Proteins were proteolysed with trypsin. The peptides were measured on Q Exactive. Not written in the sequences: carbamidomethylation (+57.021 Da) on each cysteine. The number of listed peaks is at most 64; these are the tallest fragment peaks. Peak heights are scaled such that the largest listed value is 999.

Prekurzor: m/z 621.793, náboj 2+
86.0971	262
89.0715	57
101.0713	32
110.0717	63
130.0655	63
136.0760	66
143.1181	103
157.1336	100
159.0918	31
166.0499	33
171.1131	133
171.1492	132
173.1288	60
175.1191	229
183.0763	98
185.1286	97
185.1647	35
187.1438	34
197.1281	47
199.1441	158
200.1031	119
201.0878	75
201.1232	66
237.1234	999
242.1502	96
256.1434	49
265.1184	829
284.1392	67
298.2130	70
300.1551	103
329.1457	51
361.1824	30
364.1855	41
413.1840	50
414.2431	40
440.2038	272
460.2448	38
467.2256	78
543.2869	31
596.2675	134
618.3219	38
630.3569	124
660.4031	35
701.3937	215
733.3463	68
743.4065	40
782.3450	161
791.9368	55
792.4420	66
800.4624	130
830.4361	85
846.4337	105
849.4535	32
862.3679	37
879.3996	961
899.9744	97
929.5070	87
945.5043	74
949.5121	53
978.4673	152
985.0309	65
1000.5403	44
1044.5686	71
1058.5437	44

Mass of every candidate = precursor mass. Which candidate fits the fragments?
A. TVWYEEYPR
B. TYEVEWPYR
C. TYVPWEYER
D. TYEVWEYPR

Answer: C
Matched b and y ion counts: 2 for A, 3 for B, 9 for C and 3 for D.

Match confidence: very strong
Fragment ions:
* 136.0760 = imm. Y
* 159.0918 = imm. W
* 175.1191 = y1
* 197.1281 = int. VP
* 237.1234 = a2
* 256.1434 = int. PW-28
* 265.1184 = b2
* 284.1392 = int. PW
* 364.1855 = b3
* 413.1840 = int. PWE
* 440.2038 = y6^2+
* 467.2256 = y3
* 596.2675 = y4
* 782.3450 = y5
* 862.3679 = y6-17
* 879.3996 = y6
* 978.4673 = y7
Further peaks fit a co-eluting peptide: LGAAEVAGIVGER [z=2] - b2 171.1131, b3 242.1502, y3 361.1824, y6 630.3569, y7 701.3937, y8 800.4624, y9 929.5070, y10 1000.5403